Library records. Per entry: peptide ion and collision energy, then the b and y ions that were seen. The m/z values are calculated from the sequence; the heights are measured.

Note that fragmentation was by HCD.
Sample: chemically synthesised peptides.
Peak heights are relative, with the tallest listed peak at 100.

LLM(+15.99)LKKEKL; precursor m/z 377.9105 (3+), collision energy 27
132.102 (4%) (y1)
227.175 (4%) (b2)
260.197 (6%) (y2)
323.218 (1%) (y5 2+)
374.211 (3%) (b3)
379.760 (4%) (y6 2+)
389.239 (3%) (y3)
453.278 (60%) (y7 2+)
500.815 (7%) (b8 2+)
509.820 (100%) (y8 2+)
517.334 (8%) (y4)
645.429 (8%) (y5)
758.513 (10%) (y6)
905.549 (2%) (y7)

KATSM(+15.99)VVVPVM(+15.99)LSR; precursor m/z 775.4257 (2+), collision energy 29
175.119 (9%) (y1)
200.139 (9%) (b2)
301.187 (18%) (b3)
634.323 (27%) (b6)
718.392 (100%) (y6)
733.391 (27%) (b7)
817.460 (55%) (y7)
832.460 (45%) (b8)
916.528 (64%) (y8)
1015.597 (27%) (y9)

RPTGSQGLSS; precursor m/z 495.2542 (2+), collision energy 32
106.050 (8%) (y1)
193.082 (46%) (y2)
314.164 (7%) (b6 2+)
342.675 (27%) (b7 2+)
399.217 (10%) (b8 2+)
442.733 (10%) (b9 2+)
499.262 (8%) (b5)
627.321 (18%) (b6)
684.342 (100%) (b7)
797.426 (58%) (b8)
884.458 (7%) (b9)

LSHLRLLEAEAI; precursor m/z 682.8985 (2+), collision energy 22
132.102 (6%) (y1)
203.139 (12%) (y2)
332.182 (3%) (y3)
338.182 (3%) (b3)
403.219 (4%) (y4)
417.271 (1%) (b7 2+)
451.266 (2%) (b4)
481.793 (6%) (b8 2+)
517.311 (13%) (b9 2+)
532.261 (4%) (y5)
581.833 (74%) (b10 2+)
582.840 (11%) (y10 2+)
607.367 (2%) (b5)
617.351 (100%) (b11 2+)
626.356 (4%) (y11 2+)
645.345 (1%) (y6)
720.452 (2%) (b6)
833.536 (8%) (b7)
914.531 (2%) (y8)
962.578 (9%) (b8)
1027.615 (2%) (y9)
1033.615 (7%) (b9)
1162.658 (10%) (b10)
1233.695 (4%) (b11)

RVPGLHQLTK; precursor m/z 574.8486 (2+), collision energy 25
147.113 (28%) (y1)
248.160 (60%) (y2)
256.177 (31%) (b2)
330.701 (9%) (b6 2+)
361.245 (25%) (y3)
394.730 (87%) (b7 2+)
447.264 (6%) (y8 2+)
451.272 (100%) (b8 2+)
489.303 (21%) (y4)
501.796 (99%) (b9 2+)
523.335 (20%) (b5)
626.362 (11%) (y5)
660.394 (35%) (b6)
788.453 (30%) (b7)
893.520 (31%) (y8)
901.537 (54%) (b8)
992.589 (6%) (y9)
1002.584 (11%) (b9)

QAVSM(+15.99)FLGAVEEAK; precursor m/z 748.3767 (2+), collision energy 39
147.113 (78%) (y1)
200.103 (100%) (b2)
218.150 (89%) (y2)
299.171 (58%) (b3)
347.193 (43%) (y3)
476.235 (83%) (y4)
575.304 (46%) (y5)
599.295 (7%) (y11 2+)
646.341 (25%) (y6)
703.362 (90%) (y7)
816.446 (51%) (y8)
963.515 (39%) (y9)
1197.582 (5%) (y11)

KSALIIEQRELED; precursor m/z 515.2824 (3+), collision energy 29
134.045 (95%) (y1)
216.134 (4%) (b2)
263.087 (12%) (y2)
287.171 (4%) (b3)
313.715 (2%) (b6 2+)
376.171 (2%) (y3)
378.237 (1%) (b7 2+)
400.255 (31%) (b4)
513.340 (100%) (b5)
516.254 (2%) (y8 2+)
520.317 (9%) (b9 2+)
584.838 (57%) (b10 2+)
626.424 (26%) (b6)
629.338 (1%) (y10 2+)
641.380 (53%) (b11 2+)
661.315 (11%) (y5)
705.901 (61%) (b12 2+)
755.466 (5%) (b7)
789.374 (19%) (y6)
918.416 (23%) (y7)
1031.500 (5%) (y8)
1168.668 (1%) (b10)

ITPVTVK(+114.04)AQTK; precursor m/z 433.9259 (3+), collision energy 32
147.113 (20%) (y1)
215.139 (73%) (b2)
248.160 (38%) (y2)
345.201 (17%) (y5 2+)
376.219 (19%) (y3)
394.735 (7%) (y6 2+)
445.259 (8%) (y7 2+)
447.256 (71%) (y4)
494.793 (4%) (y8 2+)
512.308 (1%) (b5)
543.319 (39%) (y9 2+)
593.843 (5%) (y10 2+)
689.394 (61%) (y5)
788.462 (27%) (y6)
889.510 (100%) (y7)
988.579 (24%) (y8)

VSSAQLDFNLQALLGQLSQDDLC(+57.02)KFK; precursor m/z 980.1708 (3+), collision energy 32
147.113 (15%) (y1)
187.108 (21%) (b2)
274.140 (3%) (b3)
294.181 (18%) (y2)
345.177 (11%) (b4)
348.199 (3%) (y5 2+)
422.276 (12%) (y3)
473.235 (15%) (b5)
570.771 (7%) (y9 2+)
582.307 (27%) (y4)
586.320 (13%) (b6)
627.313 (7%) (y10 2+)
691.343 (2%) (y11 2+)
695.391 (31%) (y5)
701.346 (7%) (b7)
719.853 (12%) (y12 2+)
776.395 (12%) (y13 2+)
810.418 (29%) (y6)
832.937 (9%) (y14 2+)
848.415 (5%) (b8)
868.456 (13%) (y15 2+)
925.445 (21%) (y7)
932.485 (9%) (y16 2+)
962.458 (11%) (b9)
1046.049 (10%) (y18 2+)
1053.503 (16%) (y8)
1075.542 (10%) (b10)
1119.583 (22%) (y19 2+)
1140.535 (58%) (y9)
1177.096 (25%) (y20 2+)
1233.639 (20%) (y21 2+)
1253.620 (36%) (y10)
1274.638 (11%) (b12)
1297.668 (5%) (y22 2+)
1376.702 (3%) (y24 2+)
1381.678 (10%) (y11)
1438.699 (100%) (y12)
1551.784 (45%) (y13)
1664.868 (22%) (y14)
1735.905 (23%) (y15)
1863.963 (6%) (y16)

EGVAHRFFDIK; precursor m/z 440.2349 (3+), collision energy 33
147.113 (86%) (y1)
187.071 (12%) (b2)
260.197 (100%) (y2)
286.140 (3%) (b3)
375.224 (3%) (y3)
413.235 (4%) (y6 2+)
481.764 (13%) (y7 2+)
517.283 (20%) (y8 2+)
530.254 (7%) (b9 2+)
566.817 (3%) (y9 2+)
586.796 (3%) (b10 2+)
595.327 (5%) (y10 2+)
669.361 (1%) (y5)
825.462 (1%) (y6)

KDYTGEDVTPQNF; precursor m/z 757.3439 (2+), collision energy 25
166.086 (4%) (y1)
244.129 (2%) (b2)
280.129 (23%) (y2)
407.193 (3%) (b3)
408.188 (4%) (y3)
505.241 (90%) (y4)
508.240 (4%) (b4)
565.262 (1%) (b5)
606.288 (19%) (y5)
617.783 (4%) (b11 2+)
674.804 (8%) (b12 2+)
694.304 (9%) (b6)
809.331 (6%) (b7)
820.384 (1%) (y7)
908.400 (24%) (b8)
1009.447 (100%) (b9)
1106.500 (2%) (b10)
1107.495 (2%) (y10)
1234.559 (20%) (b11)

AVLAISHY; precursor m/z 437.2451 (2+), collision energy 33
171.113 (67%) (b2)
182.081 (10%) (y1)
284.197 (19%) (b3)
319.140 (100%) (y2)
352.192 (2%) (y6 2+)
355.234 (6%) (b4)
406.172 (78%) (y3)
519.256 (46%) (y4)
590.293 (76%) (y5)
703.377 (65%) (y6)